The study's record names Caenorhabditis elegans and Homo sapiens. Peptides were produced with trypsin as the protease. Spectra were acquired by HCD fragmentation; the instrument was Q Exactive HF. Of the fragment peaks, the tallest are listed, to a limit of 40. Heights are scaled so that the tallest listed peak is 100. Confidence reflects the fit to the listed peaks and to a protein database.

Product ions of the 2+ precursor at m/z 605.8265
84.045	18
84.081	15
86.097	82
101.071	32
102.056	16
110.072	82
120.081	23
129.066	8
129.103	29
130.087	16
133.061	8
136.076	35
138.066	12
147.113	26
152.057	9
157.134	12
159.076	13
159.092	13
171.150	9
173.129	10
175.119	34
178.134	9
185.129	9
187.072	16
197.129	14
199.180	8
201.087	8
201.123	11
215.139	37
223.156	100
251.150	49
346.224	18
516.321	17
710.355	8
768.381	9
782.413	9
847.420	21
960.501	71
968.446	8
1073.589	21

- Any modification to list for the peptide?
  None to report.

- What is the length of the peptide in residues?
  Residue count: 10.

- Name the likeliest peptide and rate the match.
  HIISEDVLER, probability 0.99

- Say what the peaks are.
  223.16 is a2, 110.07 is imm H, 86.10 is imm L/I, 960.50 is y8, 251.15 is b2, 175.12 is y1, 847.42 is y7, 1073.59 is y9, 346.22 is b3-H2O, 84.05 is imm E-H2O, 516.32 is y4, 102.06 is imm E, 201.12 is internal-IS, 173.13 is internal-IS-CO

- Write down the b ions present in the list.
  b2.